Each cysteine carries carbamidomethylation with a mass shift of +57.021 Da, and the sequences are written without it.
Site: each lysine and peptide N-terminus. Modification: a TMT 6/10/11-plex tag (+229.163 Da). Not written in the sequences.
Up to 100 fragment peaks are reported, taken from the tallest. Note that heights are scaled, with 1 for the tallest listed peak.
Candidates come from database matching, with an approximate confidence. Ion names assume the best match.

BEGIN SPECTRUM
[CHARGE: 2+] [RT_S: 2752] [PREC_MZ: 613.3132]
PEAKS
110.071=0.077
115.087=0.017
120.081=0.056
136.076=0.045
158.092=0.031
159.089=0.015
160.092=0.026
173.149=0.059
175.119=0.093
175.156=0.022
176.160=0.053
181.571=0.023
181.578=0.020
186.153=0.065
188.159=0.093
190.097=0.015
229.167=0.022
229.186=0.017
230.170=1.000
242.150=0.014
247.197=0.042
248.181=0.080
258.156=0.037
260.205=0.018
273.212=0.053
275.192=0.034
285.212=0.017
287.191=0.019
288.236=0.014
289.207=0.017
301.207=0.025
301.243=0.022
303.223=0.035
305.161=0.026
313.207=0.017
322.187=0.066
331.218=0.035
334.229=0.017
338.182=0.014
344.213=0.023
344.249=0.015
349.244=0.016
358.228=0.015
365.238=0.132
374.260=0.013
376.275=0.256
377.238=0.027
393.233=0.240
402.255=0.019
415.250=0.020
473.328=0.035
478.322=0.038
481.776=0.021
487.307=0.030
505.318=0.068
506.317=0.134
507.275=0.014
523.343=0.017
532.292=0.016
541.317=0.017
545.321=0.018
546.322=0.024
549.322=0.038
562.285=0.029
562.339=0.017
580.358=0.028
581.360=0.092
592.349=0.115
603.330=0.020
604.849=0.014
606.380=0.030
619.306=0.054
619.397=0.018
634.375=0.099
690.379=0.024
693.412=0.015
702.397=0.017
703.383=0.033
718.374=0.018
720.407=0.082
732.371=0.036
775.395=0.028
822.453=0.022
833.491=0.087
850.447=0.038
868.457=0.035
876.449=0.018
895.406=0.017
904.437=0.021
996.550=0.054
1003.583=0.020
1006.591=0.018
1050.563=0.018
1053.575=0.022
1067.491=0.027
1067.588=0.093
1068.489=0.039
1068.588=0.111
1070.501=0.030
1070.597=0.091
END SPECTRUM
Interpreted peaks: {"175.119": "y1 +R", "322.187": "y2 +F", "895.406": "y8", "331.218": "b1 +T", "402.255": "b2 +A", "562.285": "b3 +C", "619.306": "b4 +G", "718.374": "b5 +V", "775.395": "b6 +G", "904.437": "b7 +E", "158.092": "y1-NH3", "305.161": "y2-NH3", "303.223": "a1", "374.260": "a2", "690.379": "a5", "876.449": "a7", "120.081": "immonium F", "230.170": "tag ion"}
Call: TACGVGEFR [highly likely]
Modified residues: only the fixed ones | Theoretical neutral mass: 1224.6124 Da | Backbone bonds with an ion: 8 of 8 | Protein match: Prolow-density lipoprotein receptor-related protein 1 (Lrp1, Q91ZX7) | Position in protein: 2604-2612 | Species: Mus musculus

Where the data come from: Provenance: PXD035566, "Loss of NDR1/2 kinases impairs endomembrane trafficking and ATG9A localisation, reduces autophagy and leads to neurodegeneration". The material is from Mus musculus. Sample conditions: strain: C57BL/6J background; material: hippocampus; time: postnatal day 20; extract: total proteome (phospho-enrichment flow-through), high-pH reversed-phase fraction; tmt mix: 5 control and 5 Ndr1/2 double knockout hippocampi; fraction: high-pH fraction 4. Enzymatic digestion was performed using trypsin. The peptide ions were fragmented by HCD; the mass spectrometer was Orbitrap Eclipse.